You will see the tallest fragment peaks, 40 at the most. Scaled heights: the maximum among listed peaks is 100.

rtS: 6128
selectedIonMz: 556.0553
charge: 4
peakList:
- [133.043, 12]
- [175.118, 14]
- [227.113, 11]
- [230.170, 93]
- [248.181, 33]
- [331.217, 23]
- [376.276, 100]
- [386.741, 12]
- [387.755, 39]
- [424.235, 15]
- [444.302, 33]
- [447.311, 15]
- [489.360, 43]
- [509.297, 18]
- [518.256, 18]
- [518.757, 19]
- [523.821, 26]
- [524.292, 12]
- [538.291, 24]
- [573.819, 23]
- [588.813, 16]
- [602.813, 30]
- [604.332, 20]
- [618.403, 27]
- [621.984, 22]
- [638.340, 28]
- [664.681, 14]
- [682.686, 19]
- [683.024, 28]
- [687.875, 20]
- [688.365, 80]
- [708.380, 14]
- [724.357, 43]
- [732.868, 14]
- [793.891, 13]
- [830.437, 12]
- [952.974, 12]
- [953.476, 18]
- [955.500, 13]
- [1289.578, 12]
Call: (tmt)-TLC(cam)SRVEEQDREIK(tmt) [confident]
Calculated monoisotopic mass: 2220.1938 Da
Error: -0.8 ppm
Intensity explained: 59%
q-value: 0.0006
Protein: Collagen alpha-1(XIV) chain (COL14A1, Q05707)
Protein positions: 333-346
Neutral mass: 2220.192 Da
Residues whose order the peaks leave open: S4-R5, Q9-D10
Fragment ions: 376.276 [y1] | 489.360 [y2] | 618.403 [y3] | 387.755 [y4++] | 509.297 [y6++] | 573.819 [y7++] | 638.340 [y8++] | 687.875 [y9++] | 331.217 [b1] | 444.302 [b2] | 604.332 [b3] | 424.235 [b5++] | 538.291 [b7++] | 602.813 [b8++] | 724.357 [b10++] | 830.437 [b5-NH3] | 793.891 [b11-NH3++] | 133.043 [immonium C(cam)] | 230.170 [tag ion]

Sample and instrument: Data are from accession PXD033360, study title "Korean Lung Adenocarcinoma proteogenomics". The sample was prepared from Homo sapiens. The sample: material: lung tissue; clinical group: never-smoker lung adenocarcinoma without EGFR or ALK alteration; extract: tryptic peptides, high-pH reversed-phase fraction, global proteome; fraction: 9. The sample was digested using trypsin. Note that the data were acquired on Q Exactive with HCD fragmentation.